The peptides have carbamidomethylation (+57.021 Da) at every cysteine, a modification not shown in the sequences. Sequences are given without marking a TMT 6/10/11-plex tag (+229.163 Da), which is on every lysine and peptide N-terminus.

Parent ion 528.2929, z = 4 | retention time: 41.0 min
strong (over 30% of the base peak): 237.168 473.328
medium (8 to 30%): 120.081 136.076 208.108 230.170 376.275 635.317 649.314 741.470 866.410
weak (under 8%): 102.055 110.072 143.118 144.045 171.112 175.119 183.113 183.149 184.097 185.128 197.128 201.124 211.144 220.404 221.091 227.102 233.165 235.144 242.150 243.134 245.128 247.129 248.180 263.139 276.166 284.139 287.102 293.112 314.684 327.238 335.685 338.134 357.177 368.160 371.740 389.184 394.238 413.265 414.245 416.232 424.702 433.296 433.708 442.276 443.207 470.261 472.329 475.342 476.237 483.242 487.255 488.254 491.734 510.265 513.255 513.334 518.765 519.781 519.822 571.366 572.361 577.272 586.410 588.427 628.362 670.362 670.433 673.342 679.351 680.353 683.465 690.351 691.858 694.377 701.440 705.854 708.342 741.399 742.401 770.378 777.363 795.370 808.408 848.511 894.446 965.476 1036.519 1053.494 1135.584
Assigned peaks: 376.275 -> y1, 473.328 -> y2, 237.168 -> y2(2+), 586.410 -> y3, 683.465 -> y4, 488.254 -> b2, 708.342 -> b4, 795.370 -> b5, 866.410 -> b6, 965.476 -> b7, 1036.519 -> b8, 1135.584 -> b9, 777.363 -> b5-18, 242.150 -> internal-AVA, 102.055 -> E immonium, 136.076 -> Y immonium, 230.170 -> cleaved tag
Assignment: EEYGSAVAVYEPLPK (0.99)
Mods: only the fixed ones
Formula: C92[13C]8H154N18[15N]2O29
Calculated monoisotopic mass: 2109.1400 Da
Share of listed intensity explained: 43%
Bonds covered: 11 of 14
Residues the ladder does not order: E1-E2, Y3-G4, Y10-E11

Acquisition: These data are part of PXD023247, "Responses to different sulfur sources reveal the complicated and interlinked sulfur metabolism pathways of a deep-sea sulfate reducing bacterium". Sample: Oceanidesulfovibrio marinus. Conditions of this sample: run type: fraction series; strain: CS1; material: cells. Enzyme used for proteolysis: trypsin. Measured on Q Exactive Plus (HCD).